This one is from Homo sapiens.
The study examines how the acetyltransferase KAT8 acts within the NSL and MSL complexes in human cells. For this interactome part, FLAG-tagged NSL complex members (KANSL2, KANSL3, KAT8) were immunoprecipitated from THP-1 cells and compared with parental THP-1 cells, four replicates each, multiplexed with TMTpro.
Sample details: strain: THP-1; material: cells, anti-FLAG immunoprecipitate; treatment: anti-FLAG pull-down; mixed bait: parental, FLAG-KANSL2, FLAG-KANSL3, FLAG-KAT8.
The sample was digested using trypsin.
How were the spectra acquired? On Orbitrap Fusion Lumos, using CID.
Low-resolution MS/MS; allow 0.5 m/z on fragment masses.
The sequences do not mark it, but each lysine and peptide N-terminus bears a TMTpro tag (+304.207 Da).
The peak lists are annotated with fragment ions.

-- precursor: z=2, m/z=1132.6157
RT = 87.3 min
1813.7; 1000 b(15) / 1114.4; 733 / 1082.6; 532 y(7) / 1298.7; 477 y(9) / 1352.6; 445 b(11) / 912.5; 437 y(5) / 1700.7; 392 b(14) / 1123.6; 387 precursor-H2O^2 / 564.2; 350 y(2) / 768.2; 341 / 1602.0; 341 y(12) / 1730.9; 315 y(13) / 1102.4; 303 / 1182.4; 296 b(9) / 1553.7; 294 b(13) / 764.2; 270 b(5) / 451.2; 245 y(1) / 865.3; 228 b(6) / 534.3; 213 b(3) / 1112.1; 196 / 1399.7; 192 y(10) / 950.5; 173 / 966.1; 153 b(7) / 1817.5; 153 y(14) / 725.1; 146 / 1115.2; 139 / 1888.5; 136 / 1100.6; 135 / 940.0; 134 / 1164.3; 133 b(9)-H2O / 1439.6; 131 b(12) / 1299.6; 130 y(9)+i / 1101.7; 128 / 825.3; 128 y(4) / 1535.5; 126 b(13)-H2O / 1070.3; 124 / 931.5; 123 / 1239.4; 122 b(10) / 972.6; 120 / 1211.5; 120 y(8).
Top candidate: AASETTTSEGLSNFLK
Posterior probability: 99%
Modified residues: only the fixed ones | Calculated monoisotopic mass: 2263.2193 Da | Mass error: -1.1 ppm | Explained intensity: 72% | Cleavages seen: 14 of 15 | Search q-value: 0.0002 | From protein: KAT8 regulatory NSL complex subunit 1 (KANSL1, Q7Z3B3) | Location: 357-372 | Species: Homo sapiens | Precursor neutral mass: 2263.217 Da | Stretches of unproven order: A1-A2